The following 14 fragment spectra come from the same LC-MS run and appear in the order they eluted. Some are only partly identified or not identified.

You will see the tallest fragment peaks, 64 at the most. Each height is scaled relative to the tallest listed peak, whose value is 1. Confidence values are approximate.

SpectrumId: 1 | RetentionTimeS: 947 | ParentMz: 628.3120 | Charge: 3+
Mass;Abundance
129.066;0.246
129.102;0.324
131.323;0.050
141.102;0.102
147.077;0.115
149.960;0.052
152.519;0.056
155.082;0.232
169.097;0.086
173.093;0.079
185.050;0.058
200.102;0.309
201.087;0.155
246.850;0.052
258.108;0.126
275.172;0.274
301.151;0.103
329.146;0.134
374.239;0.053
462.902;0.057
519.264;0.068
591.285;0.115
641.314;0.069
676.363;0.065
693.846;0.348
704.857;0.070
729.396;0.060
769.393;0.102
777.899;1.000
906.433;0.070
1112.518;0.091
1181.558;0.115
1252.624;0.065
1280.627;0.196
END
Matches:
1. AGAEPAPERQAESSQVKQ - firm
Matched peaks: {"b2": 129.066, "int(PA-CO)": 141.102, "y1": 147.077, "int(PA)": 169.097, "int(AE-CO)": 173.093, "b3": 200.102, "int(AE)": 201.087, "int(GAE)": 258.108, "y2": 275.172, "a4": 301.151, "b4": 329.146, "y3": 374.239, "y6": 676.363, "y12 2+": 693.846, "y14-NH3 2+": 769.393, "y14 2+": 777.899}

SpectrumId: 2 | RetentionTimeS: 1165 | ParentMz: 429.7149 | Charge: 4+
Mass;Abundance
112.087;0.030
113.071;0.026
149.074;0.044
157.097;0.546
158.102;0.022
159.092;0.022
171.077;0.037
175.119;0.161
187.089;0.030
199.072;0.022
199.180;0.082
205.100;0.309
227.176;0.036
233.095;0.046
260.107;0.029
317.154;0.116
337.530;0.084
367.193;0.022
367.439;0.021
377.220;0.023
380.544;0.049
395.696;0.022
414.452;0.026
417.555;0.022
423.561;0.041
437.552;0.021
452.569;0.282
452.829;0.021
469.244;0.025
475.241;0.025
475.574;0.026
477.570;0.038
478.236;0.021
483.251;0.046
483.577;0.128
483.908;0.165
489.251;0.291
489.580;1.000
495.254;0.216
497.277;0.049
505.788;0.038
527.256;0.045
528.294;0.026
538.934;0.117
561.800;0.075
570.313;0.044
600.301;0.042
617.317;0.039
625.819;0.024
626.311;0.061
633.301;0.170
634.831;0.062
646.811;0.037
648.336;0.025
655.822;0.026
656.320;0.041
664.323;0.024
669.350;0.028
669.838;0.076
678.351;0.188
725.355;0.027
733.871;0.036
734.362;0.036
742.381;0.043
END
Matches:
1. TMQSEETRVWHRR - firm
Matched peaks: {"imm R-NH3": 112.087, "imm W": 159.092, "y1": 175.119, "a2": 205.100, "b2": 233.095, "y7 3+": 337.530, "y5 2+": 377.220, "y8 3+": 380.544, "y9 3+": 423.561, "y10 3+": 452.569, "y11 3+": 495.254, "y7-NH3 2+": 497.277, "y7 2+": 505.788, "y12 3+": 538.934, "y8-NH3 2+": 561.800, "y8 2+": 570.313, "y9 2+": 634.831, "y10-H2O 2+": 669.350, "y10-NH3 2+": 669.838, "y10 2+": 678.351, "y11-NH3 2+": 733.871, "y11 2+": 742.381}

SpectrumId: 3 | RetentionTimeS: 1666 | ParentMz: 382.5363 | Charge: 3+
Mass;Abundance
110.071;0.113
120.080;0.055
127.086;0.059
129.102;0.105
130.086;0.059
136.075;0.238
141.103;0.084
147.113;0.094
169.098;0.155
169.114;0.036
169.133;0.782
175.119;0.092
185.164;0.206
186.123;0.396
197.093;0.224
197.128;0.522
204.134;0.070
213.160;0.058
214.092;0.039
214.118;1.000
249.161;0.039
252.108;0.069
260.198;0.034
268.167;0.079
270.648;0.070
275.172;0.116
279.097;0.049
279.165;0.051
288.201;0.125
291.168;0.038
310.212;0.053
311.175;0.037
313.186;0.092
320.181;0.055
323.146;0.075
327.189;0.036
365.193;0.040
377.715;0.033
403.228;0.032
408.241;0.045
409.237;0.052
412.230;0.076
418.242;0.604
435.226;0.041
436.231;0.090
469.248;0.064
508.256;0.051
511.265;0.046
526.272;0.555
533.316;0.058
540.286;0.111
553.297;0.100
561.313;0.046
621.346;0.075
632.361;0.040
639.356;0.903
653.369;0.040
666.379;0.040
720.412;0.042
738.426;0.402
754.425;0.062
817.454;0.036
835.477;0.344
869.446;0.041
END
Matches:
1. IYDTIHDIR - good
Matched peaks: {"imm H": 110.071, "imm Y": 136.075, "y1": 175.119, "a2": 249.161, "y4 2+": 270.648, "y2": 288.201, "y5 2+": 327.189, "y6 2+": 377.715, "y3": 403.228, "y7 2+": 435.226, "y4": 540.286, "y5": 653.369, "y6": 754.425, "y7": 869.446}
Likely co-fragmented peptide: VNVPVIGGHAGK [z=3] - y1 147.113, y2 204.134, b2 214.118, y3 275.172, b3 313.186, y4 412.230, y5 469.248, y6 526.272, y7 639.356, y8 738.426, y9 835.477

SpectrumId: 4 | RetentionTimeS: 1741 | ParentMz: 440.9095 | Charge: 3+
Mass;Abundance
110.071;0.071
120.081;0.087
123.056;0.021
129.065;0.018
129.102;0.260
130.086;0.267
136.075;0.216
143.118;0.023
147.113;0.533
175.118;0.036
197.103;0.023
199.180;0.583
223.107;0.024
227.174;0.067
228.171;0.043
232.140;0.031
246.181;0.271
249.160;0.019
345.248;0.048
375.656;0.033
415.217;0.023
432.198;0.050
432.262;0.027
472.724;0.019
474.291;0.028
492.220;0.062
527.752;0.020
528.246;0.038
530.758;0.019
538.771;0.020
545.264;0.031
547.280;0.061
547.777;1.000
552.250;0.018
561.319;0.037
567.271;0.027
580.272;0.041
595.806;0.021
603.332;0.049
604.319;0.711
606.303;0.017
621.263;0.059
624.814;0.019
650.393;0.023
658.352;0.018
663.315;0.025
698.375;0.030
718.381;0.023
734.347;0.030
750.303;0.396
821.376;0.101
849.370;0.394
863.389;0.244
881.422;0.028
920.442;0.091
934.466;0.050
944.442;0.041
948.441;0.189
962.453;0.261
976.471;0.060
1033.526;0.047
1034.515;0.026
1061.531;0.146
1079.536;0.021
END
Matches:
1. LIGRYDEEVVK - firm
Matched peaks: {"y1-H2O": 129.102, "y1-NH3": 130.086, "imm Y": 136.075, "y1": 147.113, "a2": 199.180, "b2": 227.174, "y2-H2O": 228.171, "y2": 246.181, "y3": 345.248, "b7-H2O 2+": 415.217, "y4": 474.291, "int(GRYD)": 492.220, "y9-H2O 2+": 538.771, "y9 2+": 547.777, "y10-NH3 2+": 595.806, "y5": 603.332, "y10 2+": 604.319, "b6": 718.381, "y7": 881.422, "b8": 976.471}

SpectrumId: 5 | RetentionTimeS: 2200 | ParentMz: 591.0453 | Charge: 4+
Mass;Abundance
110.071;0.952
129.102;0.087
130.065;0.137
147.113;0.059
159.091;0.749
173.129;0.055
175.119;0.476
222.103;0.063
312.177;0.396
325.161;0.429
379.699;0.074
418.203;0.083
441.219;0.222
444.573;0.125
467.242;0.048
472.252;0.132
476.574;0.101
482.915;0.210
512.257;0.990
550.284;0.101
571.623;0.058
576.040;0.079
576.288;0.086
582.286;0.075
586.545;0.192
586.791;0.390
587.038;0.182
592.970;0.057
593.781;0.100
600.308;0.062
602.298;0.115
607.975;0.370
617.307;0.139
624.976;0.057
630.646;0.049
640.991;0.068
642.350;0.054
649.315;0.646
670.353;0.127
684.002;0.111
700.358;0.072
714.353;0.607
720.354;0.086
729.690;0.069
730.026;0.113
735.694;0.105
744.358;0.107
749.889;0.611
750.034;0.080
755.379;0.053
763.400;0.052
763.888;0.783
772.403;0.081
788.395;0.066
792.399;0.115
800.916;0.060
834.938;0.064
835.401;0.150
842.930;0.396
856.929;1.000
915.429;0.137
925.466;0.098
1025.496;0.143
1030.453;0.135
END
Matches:
1. LSRDQWEDRIQVWHAEHR - firm
Matched peaks: {"imm H": 110.071, "imm W": 159.091, "a2": 173.129, "y1": 175.119, "y2": 312.177, "y5 2+": 325.161, "y6 2+": 418.203, "y3": 441.219, "y10 3+": 444.573, "b4": 472.252, "b11 3+": 476.574, "y11 3+": 482.915, "y4": 512.257, "b13 3+": 571.623, "precursor-H2O 4+": 586.545, "precursor-NH3 4+": 586.791, "precursor-NH3 4+ iso1": 587.038, "b9 2+": 593.781, "b5": 600.308, "b14 3+": 617.307, "y14 3+": 630.646, "b15 3+": 640.991, "y5": 649.315, "b16 3+": 684.002, "b11 2+": 714.353, "b17 3+": 729.690, "b17 3+ iso1": 730.026, "y17 3+": 750.034, "b12-NH3 2+": 755.379, "b12 2+": 763.888, "y12 2+": 788.395, "y6": 835.401, "b13 2+": 856.929, "b7": 915.429, "b14 2+": 925.466, "b16 2+": 1025.496, "b8": 1030.453}

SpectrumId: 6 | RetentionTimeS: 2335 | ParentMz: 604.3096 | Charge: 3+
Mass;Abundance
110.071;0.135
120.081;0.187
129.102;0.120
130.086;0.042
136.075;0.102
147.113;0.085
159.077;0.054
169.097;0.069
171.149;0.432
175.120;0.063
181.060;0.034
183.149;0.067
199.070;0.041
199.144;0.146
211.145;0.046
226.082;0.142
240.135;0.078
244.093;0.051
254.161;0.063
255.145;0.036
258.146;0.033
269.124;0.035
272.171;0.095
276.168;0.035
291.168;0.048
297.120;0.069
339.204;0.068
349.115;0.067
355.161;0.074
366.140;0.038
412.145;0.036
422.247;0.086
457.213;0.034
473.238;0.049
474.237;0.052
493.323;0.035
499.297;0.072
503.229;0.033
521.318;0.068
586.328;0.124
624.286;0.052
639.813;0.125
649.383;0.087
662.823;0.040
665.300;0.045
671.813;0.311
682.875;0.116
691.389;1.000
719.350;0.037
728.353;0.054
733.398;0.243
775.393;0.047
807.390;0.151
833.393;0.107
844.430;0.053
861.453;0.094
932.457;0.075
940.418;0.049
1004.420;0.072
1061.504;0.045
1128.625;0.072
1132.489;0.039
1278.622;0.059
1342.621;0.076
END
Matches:
1. ENADPRPAVQFSNLPR - firm
Matched peaks: {"imm F": 120.081, "int(PA)": 169.097, "y1": 175.120, "int(LP-CO)": 183.149, "int(LP)": 211.145, "b2-H2O": 226.082, "b2": 244.093, "y2-H2O": 254.161, "y2-NH3": 255.145, "y2": 272.171, "b3-H2O": 297.120, "b4-H2O": 412.145, "y4": 499.297, "int(PRPAV)": 521.318, "y5": 586.328, "b6-H2O": 665.300, "y12-NH3 2+": 682.875, "y12 2+": 691.389, "y6": 733.398, "b8-H2O": 833.393, "y7-NH3": 844.430, "y7": 861.453, "b9-H2O": 932.457, "b10-NH3": 1061.504, "y10": 1128.625}

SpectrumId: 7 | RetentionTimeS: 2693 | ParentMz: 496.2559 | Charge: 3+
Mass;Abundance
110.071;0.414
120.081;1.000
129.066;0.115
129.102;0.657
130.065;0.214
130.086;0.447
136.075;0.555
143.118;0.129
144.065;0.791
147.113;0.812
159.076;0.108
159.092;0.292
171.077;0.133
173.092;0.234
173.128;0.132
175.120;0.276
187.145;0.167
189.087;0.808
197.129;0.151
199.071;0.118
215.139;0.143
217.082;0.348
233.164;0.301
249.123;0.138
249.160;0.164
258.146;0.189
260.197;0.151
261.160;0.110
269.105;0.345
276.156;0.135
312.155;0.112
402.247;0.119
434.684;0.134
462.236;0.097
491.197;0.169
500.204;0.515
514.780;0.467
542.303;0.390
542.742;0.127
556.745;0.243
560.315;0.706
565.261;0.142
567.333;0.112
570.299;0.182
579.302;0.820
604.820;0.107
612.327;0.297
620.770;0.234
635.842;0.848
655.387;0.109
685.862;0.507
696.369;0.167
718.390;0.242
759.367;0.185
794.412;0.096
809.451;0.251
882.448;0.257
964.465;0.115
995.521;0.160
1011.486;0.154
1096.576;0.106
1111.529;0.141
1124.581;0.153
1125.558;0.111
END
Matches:
1. DTLELRPAEWEK - firm
Matched peaks: {"y1-H2O": 129.102, "y1-NH3": 130.086, "y1": 147.113, "imm W": 159.092, "a2": 189.087, "b2-H2O": 199.071, "b2": 217.082, "y2-H2O": 258.146, "y2": 276.156, "b3-H2O": 312.155, "y3": 462.236, "y8 2+": 514.780, "y9-H2O 2+": 570.299, "y9 2+": 579.302, "y10 2+": 635.842, "y6": 759.367}

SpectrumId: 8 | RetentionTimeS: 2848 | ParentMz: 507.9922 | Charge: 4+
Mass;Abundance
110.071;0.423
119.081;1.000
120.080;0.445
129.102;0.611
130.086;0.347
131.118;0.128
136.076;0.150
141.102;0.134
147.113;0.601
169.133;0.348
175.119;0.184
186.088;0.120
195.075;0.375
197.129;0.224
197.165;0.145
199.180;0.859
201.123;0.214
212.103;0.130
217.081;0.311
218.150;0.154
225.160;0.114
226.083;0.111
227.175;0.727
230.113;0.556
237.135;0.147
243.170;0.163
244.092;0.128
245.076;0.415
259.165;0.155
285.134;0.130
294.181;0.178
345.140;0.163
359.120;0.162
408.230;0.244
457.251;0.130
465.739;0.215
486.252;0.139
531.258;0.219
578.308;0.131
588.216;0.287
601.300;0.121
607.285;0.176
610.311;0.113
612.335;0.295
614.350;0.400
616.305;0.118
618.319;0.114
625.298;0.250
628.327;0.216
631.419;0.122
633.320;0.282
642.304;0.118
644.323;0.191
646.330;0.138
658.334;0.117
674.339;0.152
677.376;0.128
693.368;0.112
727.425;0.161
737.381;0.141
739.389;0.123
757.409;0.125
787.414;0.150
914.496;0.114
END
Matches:
1. KLEDFM[Oxidation]STMDANGERIR - good
Matched peaks: {"imm F": 120.080, "y1": 175.119, "b2-NH3": 225.160, "y7 2+": 408.230, "y8 2+": 465.739, "b4": 486.252, "y9 2+": 531.258, "y11 2+": 625.298, "b5": 633.320}

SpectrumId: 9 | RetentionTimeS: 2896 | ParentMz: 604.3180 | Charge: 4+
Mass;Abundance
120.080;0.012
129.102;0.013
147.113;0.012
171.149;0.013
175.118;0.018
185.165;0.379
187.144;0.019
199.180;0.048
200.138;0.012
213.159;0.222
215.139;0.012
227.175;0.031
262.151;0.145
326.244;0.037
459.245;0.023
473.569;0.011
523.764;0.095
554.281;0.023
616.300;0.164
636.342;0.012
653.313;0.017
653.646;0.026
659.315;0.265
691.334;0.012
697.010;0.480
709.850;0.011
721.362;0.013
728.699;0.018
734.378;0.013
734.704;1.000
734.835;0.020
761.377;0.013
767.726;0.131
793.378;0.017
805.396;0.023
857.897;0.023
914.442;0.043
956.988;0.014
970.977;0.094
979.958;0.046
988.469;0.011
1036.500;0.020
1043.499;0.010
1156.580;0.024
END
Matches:
1. LVILEGELERSEERAEVAESR - firm
Matched peaks: {"y1": 175.118, "a2": 185.165, "int(IL-CO)": 199.180, "b2": 213.159, "int(IL)": 227.175, "y2": 262.151, "b3": 326.244, "y8 2+": 459.245, "y12 3+": 473.569, "y9 2+": 523.764, "y14 3+": 554.281, "y16 3+": 616.300, "y17 3+": 659.315, "y18 3+": 697.010, "y12 2+": 709.850, "y19 3+": 734.704, "y7": 761.377, "y20 3+": 767.726, "y17-NH3 2+": 979.958, "y17 2+": 988.469, "y18-NH3 2+": 1036.500}

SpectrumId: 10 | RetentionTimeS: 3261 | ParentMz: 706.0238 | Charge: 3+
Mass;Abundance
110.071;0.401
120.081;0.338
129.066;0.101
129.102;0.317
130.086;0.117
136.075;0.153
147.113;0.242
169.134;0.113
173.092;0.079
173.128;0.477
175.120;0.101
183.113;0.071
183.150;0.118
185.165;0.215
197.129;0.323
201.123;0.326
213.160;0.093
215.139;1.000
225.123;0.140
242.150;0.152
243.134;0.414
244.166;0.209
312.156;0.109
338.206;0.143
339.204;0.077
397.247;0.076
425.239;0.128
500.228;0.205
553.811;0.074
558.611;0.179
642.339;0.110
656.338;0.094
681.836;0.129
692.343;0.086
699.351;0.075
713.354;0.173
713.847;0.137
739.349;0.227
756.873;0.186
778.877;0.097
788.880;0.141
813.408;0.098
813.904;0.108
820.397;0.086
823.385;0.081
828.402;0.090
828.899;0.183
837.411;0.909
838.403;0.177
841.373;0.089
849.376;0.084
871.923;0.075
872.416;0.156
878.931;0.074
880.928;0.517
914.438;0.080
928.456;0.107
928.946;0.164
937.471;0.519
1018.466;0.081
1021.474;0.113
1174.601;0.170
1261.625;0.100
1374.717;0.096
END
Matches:
1. EILSPVDIIDRNNHHNMV - good
Matched peaks: {"imm H": 110.071, "int(PV-CO)": 169.134, "int(LS-CO)": 173.128, "int(LS-H2O)": 183.113, "int(PV)": 197.129, "int(LS)": 201.123, "a2": 215.139, "b2-H2O": 225.123, "b2": 243.134, "int(PVD)": 312.156, "b3-H2O": 338.206, "int(LSPV)": 397.247, "b4-H2O": 425.239, "y4": 500.228, "y11 2+": 681.836, "y12 2+": 739.349, "y13 2+": 788.880, "y14-H2O 2+": 828.402, "y14-NH3 2+": 828.899, "y14 2+": 837.411, "y15-H2O 2+": 871.923, "y15-NH3 2+": 872.416, "y15 2+": 880.928, "y16-H2O 2+": 928.456, "y16 2+": 937.471, "y8": 1021.474}

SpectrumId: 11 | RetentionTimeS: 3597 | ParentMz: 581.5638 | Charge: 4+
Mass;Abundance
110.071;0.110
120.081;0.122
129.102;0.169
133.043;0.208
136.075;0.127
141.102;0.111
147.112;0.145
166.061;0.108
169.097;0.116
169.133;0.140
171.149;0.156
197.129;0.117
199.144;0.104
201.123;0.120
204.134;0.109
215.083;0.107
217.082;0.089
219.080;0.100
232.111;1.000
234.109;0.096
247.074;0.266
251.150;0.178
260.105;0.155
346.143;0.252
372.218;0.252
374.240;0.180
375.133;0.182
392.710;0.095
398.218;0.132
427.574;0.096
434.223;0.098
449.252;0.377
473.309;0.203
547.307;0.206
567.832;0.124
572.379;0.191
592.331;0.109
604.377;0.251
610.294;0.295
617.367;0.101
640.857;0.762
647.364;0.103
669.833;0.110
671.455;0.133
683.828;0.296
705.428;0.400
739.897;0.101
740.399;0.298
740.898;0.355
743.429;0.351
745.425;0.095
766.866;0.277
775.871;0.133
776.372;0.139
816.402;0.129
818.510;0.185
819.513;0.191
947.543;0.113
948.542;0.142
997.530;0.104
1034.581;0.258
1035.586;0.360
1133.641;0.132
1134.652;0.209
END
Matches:
1. PFVELETNLPASRIPAGLENR - tentative
Matched peaks: {"imm F": 120.081, "y12 3+": 427.574, "y11 2+": 592.331, "y12 2+": 640.857, "y14-H2O 2+": 745.425, "b7": 816.402}
Likely co-fragmented peptide: C[Carbamidomethyl]VDMVVSELTSTIRK [z=3] - y1 147.112, b2 260.105, b3 375.133, y5 604.377, y6 705.428, y7 818.510, y9 1034.581

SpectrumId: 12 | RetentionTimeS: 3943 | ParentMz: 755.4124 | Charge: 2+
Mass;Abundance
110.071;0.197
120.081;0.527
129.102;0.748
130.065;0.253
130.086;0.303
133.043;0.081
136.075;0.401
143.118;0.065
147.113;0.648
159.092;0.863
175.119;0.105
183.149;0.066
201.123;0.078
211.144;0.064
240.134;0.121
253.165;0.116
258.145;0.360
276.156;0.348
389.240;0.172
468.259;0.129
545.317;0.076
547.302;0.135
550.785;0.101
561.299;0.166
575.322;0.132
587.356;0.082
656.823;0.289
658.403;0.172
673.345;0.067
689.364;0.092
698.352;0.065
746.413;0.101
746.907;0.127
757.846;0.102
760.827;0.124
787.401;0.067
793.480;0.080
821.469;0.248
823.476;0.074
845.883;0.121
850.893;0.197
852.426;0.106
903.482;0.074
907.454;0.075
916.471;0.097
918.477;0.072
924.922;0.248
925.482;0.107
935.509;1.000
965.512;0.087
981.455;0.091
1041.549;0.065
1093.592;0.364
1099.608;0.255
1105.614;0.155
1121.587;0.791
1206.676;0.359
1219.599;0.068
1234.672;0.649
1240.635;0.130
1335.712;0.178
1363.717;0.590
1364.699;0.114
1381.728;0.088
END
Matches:
1. LRFQLYNWLEK - firm
Matched peaks: {"imm F": 120.081, "y1-H2O": 129.102, "y1-NH3": 130.086, "imm Y": 136.075, "y1": 147.113, "imm W": 159.092, "b2-NH3": 253.165, "y2-H2O": 258.145, "y2": 276.156, "y3": 389.240, "b7 2+": 468.259, "b4": 545.317, "b8 2+": 561.299, "y4": 575.322, "b5": 658.403, "y5": 689.364, "precursor-H2O 2+": 746.413, "precursor-NH3 2+": 746.907, "b6": 821.469, "y6": 852.426, "b7-NH3": 918.477, "b7": 935.509, "y7": 965.512, "a8": 1093.592, "b8": 1121.587, "a9": 1206.676, "b9": 1234.672, "y9": 1240.635, "b10": 1363.717}

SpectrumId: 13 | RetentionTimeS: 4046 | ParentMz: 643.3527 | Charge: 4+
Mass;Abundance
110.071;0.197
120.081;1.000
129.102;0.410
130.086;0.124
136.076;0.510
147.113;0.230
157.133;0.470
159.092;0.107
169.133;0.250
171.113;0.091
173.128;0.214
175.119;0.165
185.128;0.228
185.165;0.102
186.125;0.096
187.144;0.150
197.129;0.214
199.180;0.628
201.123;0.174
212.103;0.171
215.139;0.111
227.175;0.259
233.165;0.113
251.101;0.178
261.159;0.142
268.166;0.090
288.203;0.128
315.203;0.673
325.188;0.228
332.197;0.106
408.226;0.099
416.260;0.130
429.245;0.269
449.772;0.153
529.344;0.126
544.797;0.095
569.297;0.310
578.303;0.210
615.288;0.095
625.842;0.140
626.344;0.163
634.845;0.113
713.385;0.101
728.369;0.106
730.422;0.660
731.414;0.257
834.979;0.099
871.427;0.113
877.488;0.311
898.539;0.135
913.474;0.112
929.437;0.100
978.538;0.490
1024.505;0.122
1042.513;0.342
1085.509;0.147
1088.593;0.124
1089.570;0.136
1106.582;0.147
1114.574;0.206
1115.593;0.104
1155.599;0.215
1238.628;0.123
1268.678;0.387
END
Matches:
1. LLEGEENRITIPVQTFSNLQIR - firm
Matched peaks: {"imm F": 120.081, "int(PV-CO)": 169.133, "y1": 175.119, "int(IT-CO)": 187.144, "int(PV)": 197.129, "a2": 199.180, "int(IT)": 215.139, "b2": 227.175, "y2": 288.203, "int(PVQ)": 325.188, "y3": 416.260, "y4": 529.344, "y9-H2O 2+": 544.797, "b10-H2O 2+": 569.297, "b10 2+": 578.303, "b11-H2O 2+": 625.842, "b11-H2O 2+ iso1": 626.344, "b11 2+": 634.845, "y6-NH3": 713.385, "y6": 730.422, "y7": 877.488, "y8": 978.538, "y9-H2O": 1088.593, "y9-NH3": 1089.570, "y9": 1106.582, "b10": 1155.599, "b11": 1268.678}

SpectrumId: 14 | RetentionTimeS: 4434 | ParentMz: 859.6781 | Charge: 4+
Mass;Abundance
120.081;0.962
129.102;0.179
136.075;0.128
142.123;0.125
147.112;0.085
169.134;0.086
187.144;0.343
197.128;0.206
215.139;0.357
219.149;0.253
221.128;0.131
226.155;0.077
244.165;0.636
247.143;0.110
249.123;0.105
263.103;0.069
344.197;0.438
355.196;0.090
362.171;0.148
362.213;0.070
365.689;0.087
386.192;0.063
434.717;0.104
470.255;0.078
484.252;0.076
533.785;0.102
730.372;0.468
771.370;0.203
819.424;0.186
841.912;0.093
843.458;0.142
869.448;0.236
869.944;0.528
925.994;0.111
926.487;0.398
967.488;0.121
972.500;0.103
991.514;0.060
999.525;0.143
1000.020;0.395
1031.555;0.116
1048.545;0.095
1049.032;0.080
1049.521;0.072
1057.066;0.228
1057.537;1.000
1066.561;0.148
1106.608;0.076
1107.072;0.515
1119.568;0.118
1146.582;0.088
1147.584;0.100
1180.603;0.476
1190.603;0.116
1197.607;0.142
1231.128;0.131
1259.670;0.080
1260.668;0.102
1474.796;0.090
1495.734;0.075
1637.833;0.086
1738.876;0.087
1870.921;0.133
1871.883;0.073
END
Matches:
1. SAIRDNNPVVMLENELMYGVAFELPAEAQSK - good
Matched peaks: {"imm F": 120.081, "y1-H2O": 129.102, "imm Y": 136.075, "y1": 147.112, "a3": 244.165, "y3-H2O": 344.197, "y7 2+": 365.689, "b7 2+": 386.192, "b8 2+": 434.717, "b9 2+": 484.252, "b10 2+": 533.785, "y7": 730.372, "b7": 771.370, "b15 2+": 841.912, "y8": 843.458, "b9": 967.488, "y9": 972.500, "b10-H2O": 1048.545, "b10": 1066.561, "y10": 1119.568, "y11": 1190.603, "b11": 1197.607}

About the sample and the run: Organisms in this study: Homo sapiens and Mus musculus. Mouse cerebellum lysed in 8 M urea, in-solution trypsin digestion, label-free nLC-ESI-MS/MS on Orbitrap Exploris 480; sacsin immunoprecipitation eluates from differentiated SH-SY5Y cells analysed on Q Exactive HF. Protein digestion was performed with trypsin. Tandem mass spectra were obtained by HCD.